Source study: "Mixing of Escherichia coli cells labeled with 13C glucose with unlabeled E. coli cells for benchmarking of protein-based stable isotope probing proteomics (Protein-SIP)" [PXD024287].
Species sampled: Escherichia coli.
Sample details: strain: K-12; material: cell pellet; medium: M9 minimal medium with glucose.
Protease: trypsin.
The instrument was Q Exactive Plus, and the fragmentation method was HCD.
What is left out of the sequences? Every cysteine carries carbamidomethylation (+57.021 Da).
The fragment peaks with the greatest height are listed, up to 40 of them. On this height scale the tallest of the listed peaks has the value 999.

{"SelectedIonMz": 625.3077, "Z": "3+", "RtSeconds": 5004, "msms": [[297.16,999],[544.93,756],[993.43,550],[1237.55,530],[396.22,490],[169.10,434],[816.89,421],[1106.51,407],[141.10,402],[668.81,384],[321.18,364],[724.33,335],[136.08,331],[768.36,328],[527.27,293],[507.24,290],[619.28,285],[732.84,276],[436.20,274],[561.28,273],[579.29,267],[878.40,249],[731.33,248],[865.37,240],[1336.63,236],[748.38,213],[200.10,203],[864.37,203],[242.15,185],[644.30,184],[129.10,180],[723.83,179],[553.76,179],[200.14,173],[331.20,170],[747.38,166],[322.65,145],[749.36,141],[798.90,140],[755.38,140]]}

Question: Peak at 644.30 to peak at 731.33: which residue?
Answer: The interval measures 87.03 and matches serine (S), residue mass 87.03.

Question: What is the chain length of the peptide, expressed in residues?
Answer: Number of residues: 18.

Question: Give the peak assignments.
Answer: y1-H2O (129.10), int(PA-CO) (141.10), int(PA) (169.10), int(AQ) (200.10), b3 (242.15), int(PAQ) (297.16), y3 (321.18), y6++ (322.65), int(PAQV) (396.22), y4 (436.20), y5 (507.24), int(PAQVM) (527.27), y15+++ (544.93), y10++ (553.76), y11++ (619.28), y6 (644.30), y12++ (668.81), y13-H2O++ (723.83), y13-NH3++ (724.33), y7 (731.33), y13++ (732.84), y14++ (768.36), y15++ (816.89), y8 (878.40), y9 (993.43), y10 (1106.51), y11 (1237.55), y12 (1336.63)

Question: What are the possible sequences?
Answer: AGLPAQVMIDFSHAN[Deamidated]SSK
Probability: 0.99